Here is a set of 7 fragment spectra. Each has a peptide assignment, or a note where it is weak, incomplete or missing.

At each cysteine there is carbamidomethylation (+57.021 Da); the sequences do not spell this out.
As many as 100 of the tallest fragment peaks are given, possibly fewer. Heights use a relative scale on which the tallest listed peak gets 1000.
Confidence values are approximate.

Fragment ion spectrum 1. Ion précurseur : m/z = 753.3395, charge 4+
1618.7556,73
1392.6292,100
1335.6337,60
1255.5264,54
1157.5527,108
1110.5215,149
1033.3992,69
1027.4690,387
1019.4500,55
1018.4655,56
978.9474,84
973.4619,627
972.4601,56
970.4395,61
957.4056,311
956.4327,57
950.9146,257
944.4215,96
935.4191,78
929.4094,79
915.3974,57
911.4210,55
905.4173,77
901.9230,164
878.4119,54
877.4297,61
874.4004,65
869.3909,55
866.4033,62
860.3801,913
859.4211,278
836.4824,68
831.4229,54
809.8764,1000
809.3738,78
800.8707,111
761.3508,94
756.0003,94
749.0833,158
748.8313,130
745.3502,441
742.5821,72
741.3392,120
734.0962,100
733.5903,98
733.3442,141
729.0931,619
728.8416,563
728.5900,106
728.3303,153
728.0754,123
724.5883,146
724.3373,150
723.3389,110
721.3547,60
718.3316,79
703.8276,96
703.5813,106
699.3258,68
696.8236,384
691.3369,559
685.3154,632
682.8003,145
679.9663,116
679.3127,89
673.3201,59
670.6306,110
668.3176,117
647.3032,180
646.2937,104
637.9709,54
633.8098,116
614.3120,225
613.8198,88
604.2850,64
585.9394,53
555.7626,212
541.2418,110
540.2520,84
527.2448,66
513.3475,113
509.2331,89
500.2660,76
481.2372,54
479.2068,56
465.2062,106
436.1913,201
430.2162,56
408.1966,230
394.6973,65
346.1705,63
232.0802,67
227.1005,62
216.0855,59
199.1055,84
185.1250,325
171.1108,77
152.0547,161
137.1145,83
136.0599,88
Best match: TPEGR[Label:13C(6)15N(4)]AS[Phospho]PAPGSGHPEGPGAHLDMNSLDR[Label:13C(6)15N(4)] - moderate; alternatively T[Phospho]PEGR[Label:13C(6)15N(4)]ASPAPGSGHPEGPGAHLDMNSLDR[Label:13C(6)15N(4)] - very weak
The site of the modification is ambiguous.
Protein match: Mitochondrial import receptor subunit TOM70 (TOMM70, O94826); Location: 85-113; Observed mass: 3009.329 Da
Peak assignments for the leading candidate:
a2 171.1108
y1 185.1250
b2 199.1055
PE internal 227.1005
b7-H3PO4++ 346.1705
b8-H3PO4++ 394.6973
b9-H3PO4++ 430.2162
PGSGH internal 436.1913
b9++ 479.2068
y4 500.2660
PEGPGA internal 509.2331
y9++ 555.7626
y16+++ 585.9394
y5 614.3120
y12++ 668.3176
b21+++ 679.9663
y20+++ 685.3154
b7-H3PO4 691.3369
y28++++ 728.0754
y6-NH3 728.3303
precursor-H3PO4++++ 728.8416
precursor-H3PO4++++ isotope 729.0931
y22+++ 741.3392
y6 745.3502
precursor-H2O++++ 748.8313
precursor-NH3++++ 749.0833
b23+++ 756.0003
y14++ 761.3508
b9-H3PO4 859.4211
y7 860.3801
b19-H3PO4++ 866.4033
y16-H2O++ 869.3909
y16++ 878.4119
b20-H3PO4++ 901.9230
b19++ 915.3974
a9 929.4094
b20++ 950.9146
y8-NH3 956.4327
b9 957.4056
y28+++ 970.4395
y8 973.4619
y19++ 978.9474
y20-H2O++ 1018.4655
b21++ 1019.4500
y20++ 1027.4690
y9 1110.5215
b13-H3PO4 1157.5527
b13 1255.5264
y12 1335.6337
y15 1618.7556

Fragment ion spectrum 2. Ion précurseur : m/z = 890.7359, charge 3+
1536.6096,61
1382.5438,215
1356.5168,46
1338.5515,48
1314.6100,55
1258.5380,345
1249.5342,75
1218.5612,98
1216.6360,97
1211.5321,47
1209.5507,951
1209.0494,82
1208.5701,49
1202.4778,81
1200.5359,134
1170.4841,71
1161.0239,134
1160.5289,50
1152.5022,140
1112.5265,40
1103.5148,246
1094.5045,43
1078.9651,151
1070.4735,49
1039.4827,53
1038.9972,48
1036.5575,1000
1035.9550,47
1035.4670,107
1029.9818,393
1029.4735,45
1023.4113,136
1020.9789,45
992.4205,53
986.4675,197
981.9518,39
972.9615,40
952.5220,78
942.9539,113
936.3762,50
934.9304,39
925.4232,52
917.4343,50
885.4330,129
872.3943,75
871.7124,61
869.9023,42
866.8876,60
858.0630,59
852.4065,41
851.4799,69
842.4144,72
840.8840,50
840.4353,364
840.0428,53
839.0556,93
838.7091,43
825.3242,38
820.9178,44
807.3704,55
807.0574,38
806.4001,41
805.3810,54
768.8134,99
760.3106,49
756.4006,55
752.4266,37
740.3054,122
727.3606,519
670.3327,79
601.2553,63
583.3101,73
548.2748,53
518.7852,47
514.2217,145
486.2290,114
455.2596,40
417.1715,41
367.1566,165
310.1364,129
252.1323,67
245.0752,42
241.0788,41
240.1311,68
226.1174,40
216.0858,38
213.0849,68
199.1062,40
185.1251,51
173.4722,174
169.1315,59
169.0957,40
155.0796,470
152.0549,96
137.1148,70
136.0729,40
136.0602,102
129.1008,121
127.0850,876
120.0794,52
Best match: GPPDFSSDEER[Label:13C(6)15N(4)]EPT[Phospho]PVLGSGAAAAGR[Label:13C(6)15N(4)] - very strong
Chemical formula: C96[13C]12H169N24[15N]8O44P; Calculated mass: 2669.1873 Da; Mass error: -0.6 ppm; Matched intensity: 73%; Protein match: Lamina-associated polypeptide 2, isoform alpha (TMPO, P42166); Location: 61-86; Observed mass: 2669.186 Da
Peak assignments:
imm F 120.0794
a2 127.0850
b2 155.0796
y1 185.1251
PD internal 213.0849
DE internal 245.0752
b3 252.1323
PPD internal 310.1364
b4 367.1566
y5 455.2596
a5 486.2290
b5 514.2217
y12++ 518.7852
y7 583.3101
b6 601.2553
y8 670.3327
y9 727.3606
y16-H3PO4++ 756.4006
b14-H3PO4++ 768.8134
y16++ 805.3810
y17-H3PO4++ 820.9178
y10 840.4353
precursor-H3PO4+++ 858.0630
b16-H3PO4++ 866.8876
y17++ 869.9023
y25+++ 871.7124
y18-H3PO4++ 885.4330
y18-H2O++ 925.4232
y19-H3PO4++ 942.9539
y20-H3PO4++ 986.4675
b18-NH3++ 992.4205
y21-H3PO4++ 1029.9818
y20++ 1035.4670
y20++ isotope 1035.9550
y12 1036.5575
y21-NH3++ 1070.4735
y21++ 1078.9651
y22-H3PO4++ 1103.5148
y22++ 1152.5022
y23-H3PO4++ 1161.0239
b23-H2O++ 1170.4841
y13-NH3 1200.5359
y24-H3PO4++ 1209.5507
y14-H3PO4 1216.6360
y24-H2O++ 1249.5342
y24++ 1258.5380
y14 1314.6100
b12-H2O 1338.5515
b12 1356.5168
b14-H3PO4 1536.6096

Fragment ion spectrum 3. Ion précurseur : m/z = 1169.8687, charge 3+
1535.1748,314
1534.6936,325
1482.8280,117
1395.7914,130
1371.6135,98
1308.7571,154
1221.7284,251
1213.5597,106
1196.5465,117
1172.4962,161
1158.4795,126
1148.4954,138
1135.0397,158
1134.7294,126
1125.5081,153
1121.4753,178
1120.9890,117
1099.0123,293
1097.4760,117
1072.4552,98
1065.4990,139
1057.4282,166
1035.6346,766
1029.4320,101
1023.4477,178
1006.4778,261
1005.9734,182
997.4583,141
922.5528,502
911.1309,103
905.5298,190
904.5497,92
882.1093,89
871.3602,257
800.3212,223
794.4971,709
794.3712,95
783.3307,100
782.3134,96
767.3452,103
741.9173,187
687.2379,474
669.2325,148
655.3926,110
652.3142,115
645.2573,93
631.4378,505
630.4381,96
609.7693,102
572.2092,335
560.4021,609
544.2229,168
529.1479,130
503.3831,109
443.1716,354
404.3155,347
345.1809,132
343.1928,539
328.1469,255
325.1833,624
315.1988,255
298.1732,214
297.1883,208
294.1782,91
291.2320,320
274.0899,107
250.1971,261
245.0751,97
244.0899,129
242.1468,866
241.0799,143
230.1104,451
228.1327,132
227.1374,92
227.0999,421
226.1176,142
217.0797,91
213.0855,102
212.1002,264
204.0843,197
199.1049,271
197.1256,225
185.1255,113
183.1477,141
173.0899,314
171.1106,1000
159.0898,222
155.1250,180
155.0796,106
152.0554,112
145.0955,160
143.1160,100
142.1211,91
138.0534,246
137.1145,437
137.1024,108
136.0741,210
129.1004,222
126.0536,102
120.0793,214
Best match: LGATPETDEDLAWDS[Phospho]DNDSSSSVLQYAGVLK[Label:13C(6)15N(2)]K[Label:13C(6)15N(2)] - strong
Chemical formula: C134[13C]12H228N33[15N]4O60P; Calculated mass: 3506.5949 Da; Mass error: -3.0 ppm; Matched intensity: 66%; Protein match: Uncharacterized protein C19orf47 (C19orf47, Q8N9M1); Location: 266-297; Observed mass: 3506.584 Da
Peak assignments:
imm Y 136.0741
y1-H2O 137.1145
a2 143.1160
AT-CO internal 145.0955
AT-H2O internal 155.0796
y1 155.1250
imm W 159.0898
b2 171.1106
AT internal 173.0899
LA internal 185.1255
TP internal 199.1049
GAT-H2O internal 212.1002
TD internal 217.0797
PE internal 227.0999
AGV internal 228.1327
GAT internal 230.1104
b3 242.1468
DE internal 245.0751
LK[Label:13C(6)15N(2)] internal 250.1971
y2 291.2320
a4 315.1988
b4-H2O 325.1833
TPE internal 328.1469
b4 343.1928
y3 404.3155
PETD internal 443.1716
y4 503.3831
y5 560.4021
PETDE internal 572.2092
y6 631.4378
b7-H2O 652.3142
PETDED internal 687.2379
y14++ 741.9173
b8-H2O 767.3452
y7 794.4971
y8-NH3 905.5298
y8 922.5528
y18++ 997.4583
y19-H3PO4++ 1005.9734
y19-H3PO4++ isotope 1006.4778
b10 1029.4320
y9 1035.6346
y20-H3PO4++ 1099.0123
b12 1213.5597
y11 1221.7284
y12 1308.7571
y13 1395.7914
y14 1482.8280

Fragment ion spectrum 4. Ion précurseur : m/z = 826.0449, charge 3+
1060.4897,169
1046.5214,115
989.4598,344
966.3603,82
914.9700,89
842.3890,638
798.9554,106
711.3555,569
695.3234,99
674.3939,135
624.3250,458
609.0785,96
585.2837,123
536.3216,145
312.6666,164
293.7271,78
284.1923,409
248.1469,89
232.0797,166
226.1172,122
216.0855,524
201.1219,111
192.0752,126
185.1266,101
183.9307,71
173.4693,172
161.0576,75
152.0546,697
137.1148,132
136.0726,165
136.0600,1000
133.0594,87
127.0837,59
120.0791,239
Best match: none found
Observed mass: 2475.113 Da

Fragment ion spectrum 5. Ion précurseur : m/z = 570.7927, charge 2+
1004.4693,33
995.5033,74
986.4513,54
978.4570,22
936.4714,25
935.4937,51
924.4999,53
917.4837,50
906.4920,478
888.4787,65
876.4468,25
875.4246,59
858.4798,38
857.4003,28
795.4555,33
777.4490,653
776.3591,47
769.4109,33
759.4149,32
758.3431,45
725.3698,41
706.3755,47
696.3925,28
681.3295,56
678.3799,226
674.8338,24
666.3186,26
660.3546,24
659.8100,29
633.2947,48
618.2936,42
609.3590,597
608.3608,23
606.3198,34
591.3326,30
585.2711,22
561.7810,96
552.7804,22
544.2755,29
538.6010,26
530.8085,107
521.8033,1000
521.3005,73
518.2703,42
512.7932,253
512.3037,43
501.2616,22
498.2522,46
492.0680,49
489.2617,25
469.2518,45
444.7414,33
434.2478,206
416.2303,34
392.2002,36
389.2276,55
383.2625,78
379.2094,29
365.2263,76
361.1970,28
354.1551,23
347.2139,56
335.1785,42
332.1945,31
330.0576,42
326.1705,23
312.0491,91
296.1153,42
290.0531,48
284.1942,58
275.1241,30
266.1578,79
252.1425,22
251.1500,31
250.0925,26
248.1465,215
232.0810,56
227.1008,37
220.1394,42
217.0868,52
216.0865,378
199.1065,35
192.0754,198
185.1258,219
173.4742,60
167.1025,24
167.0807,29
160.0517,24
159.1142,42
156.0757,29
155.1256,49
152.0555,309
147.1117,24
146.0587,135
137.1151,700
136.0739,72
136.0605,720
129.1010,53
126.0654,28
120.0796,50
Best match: K[Label:13C(6)15N(2)]EVS[Phospho]PEVVR[Label:13C(6)15N(4)] - very strong
Chemical formula: C33[13C]12H80N7[15N]6O18P; Calculated mass: 1139.5707 Da; Mass error: +0.2 ppm; Matched intensity: 46%; Protein match: Zinc finger CCCH domain-containing protein 13 (ZC3H13, Q5T200); Location: 195-203; Observed mass: 1139.571 Da
Peak assignments:
y1 185.1258
PE-CO internal 199.1065
PE internal 227.1008
b2-H2O 248.1465
b2 266.1578
y2 284.1942
PEV internal 326.1705
b3-H2O 347.2139
b3 365.2263
y3 383.2625
y7-H3PO4++ 389.2276
b4-H3PO4 434.2478
y4 512.3037
precursor-H3PO4++ 521.8033
precursor-H2O++ 561.7810
y5 609.3590
b6-H3PO4 660.3546
y6-H3PO4 678.3799
b7-H3PO4 759.4149
y6 776.3591
y7-H3PO4 777.4490
b7 857.4003
b8-H3PO4 858.4798
y7 875.4246
y8-H3PO4 906.4920
y8-H2O 986.4513
y8 1004.4693

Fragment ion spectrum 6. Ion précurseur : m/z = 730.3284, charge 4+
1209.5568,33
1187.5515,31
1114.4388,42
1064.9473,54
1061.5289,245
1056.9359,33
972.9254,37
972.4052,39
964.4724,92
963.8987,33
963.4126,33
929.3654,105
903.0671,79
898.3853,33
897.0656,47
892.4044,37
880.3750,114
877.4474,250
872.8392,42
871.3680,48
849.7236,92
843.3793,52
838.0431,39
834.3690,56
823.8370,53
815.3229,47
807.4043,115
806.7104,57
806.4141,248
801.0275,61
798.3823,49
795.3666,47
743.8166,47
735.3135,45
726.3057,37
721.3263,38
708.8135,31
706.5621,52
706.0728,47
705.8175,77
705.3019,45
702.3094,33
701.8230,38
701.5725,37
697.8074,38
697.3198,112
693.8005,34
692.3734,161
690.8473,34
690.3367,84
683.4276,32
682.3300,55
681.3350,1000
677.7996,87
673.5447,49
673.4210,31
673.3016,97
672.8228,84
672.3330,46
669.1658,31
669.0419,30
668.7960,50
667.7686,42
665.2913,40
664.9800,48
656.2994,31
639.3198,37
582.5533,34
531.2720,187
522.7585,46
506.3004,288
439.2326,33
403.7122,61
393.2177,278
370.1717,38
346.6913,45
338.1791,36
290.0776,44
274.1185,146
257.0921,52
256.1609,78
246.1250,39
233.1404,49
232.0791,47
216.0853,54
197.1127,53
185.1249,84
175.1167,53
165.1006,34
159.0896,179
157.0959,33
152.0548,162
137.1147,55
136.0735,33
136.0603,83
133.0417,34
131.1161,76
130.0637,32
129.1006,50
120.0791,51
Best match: none found
Observed mass: 2917.284 Da

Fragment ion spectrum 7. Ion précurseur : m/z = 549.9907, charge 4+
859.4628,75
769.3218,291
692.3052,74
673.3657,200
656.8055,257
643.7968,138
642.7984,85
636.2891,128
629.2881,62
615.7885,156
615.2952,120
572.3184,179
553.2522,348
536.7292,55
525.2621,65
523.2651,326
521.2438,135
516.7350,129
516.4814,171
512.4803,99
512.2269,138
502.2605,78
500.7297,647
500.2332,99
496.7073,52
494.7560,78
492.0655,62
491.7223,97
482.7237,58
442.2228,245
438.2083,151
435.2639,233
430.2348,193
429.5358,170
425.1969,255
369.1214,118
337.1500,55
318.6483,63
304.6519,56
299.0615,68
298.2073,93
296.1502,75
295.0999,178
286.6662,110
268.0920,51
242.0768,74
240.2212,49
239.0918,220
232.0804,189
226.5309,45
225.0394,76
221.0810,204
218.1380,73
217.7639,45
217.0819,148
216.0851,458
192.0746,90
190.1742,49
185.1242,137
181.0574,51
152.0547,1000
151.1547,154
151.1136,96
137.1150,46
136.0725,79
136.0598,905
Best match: R[Label:13C(6)15N(4)]EEQTDTS[Phospho]DGESVTHHIR[Label:13C(6)15N(4)] - strong; alternatively R[Label:13C(6)15N(4)]EEQTDT[Phospho]SDGESVTHHIR[Label:13C(6)15N(4)] - very weak
The site of the modification is ambiguous.
Chemical formula: C71[13C]12H134N21[15N]8O38P; Calculated mass: 2195.9348 Da; Mass error: -0.5 ppm; Matched intensity: 27%; Protein match: Guanine nucleotide-binding protein-like 1 (GNL1, P36915); Location: 44-61; Observed mass: 2195.934 Da
Peak assignments for the leading candidate:
y1 185.1242
y3++ 218.1380
y4++ 286.6662
y2 298.2073
b5-H2O++ 318.6483
b3 425.1969
y7++ 430.2348
y3 435.2639
y8++ 494.7560
y9++ 523.2651
a4 525.2621
b4 553.2522
y4 572.3184
b5-H2O 636.2891
y5 673.3657
b6 769.3218
y7 859.4628

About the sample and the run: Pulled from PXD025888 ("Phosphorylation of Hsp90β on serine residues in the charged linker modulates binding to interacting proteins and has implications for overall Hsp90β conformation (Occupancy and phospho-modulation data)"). Species of origin: Homo sapiens. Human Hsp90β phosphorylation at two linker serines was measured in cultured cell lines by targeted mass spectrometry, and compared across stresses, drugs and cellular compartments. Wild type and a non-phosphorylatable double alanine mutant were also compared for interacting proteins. The measurements were made on Orbitrap Fusion.